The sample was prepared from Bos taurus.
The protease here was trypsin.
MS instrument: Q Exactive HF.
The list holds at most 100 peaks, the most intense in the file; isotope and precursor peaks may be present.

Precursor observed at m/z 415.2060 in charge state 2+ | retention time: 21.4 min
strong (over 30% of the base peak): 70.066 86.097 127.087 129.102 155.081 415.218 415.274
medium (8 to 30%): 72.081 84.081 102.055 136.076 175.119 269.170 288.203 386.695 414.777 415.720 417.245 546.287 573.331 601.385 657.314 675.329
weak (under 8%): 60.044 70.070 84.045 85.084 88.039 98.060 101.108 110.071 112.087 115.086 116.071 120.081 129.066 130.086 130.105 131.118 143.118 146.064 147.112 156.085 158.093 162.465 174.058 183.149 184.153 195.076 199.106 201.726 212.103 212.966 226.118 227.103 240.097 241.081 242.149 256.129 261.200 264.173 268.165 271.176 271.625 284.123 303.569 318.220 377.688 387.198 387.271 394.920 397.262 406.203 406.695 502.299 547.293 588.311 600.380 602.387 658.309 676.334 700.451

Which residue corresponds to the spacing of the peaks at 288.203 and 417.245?
Measured gap 129.042 versus residue mass 129.043: a match to glutamate (E).

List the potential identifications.
  GPEEELR 99%

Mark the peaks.
y1 (175.12); y2 (288.20); y3 (417.25); y4 (546.29); y5 (675.33); y6²⁺ (386.70); b2 (155.08); b3 (284.12); y1-NH3 (158.09); y2-NH3 (271.18); y5-H2O (657.31); y5-NH3 (658.31); y6-H2O²⁺ (377.69); a2 (127.09); a3 (256.13); p-H2O²⁺ (406.20); p-NH3²⁺ (406.70); internal-PE-CO (199.11); internal-PE (227.10); Imm-P (70.07); Imm-E-H2O (84.05); Imm-L/I (86.10); Imm-E (102.06); Imm-R-NH3 (112.09); b2+i (156.09); y6²⁺+i (387.20); y4+i (547.29); y5+i (676.33)

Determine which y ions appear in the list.
y1, y2, y3, y4, y5 and y6.

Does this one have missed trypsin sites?
No site was missed.

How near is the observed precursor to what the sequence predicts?
m/z (calc) = 415.2061; error = -0.4 ppm.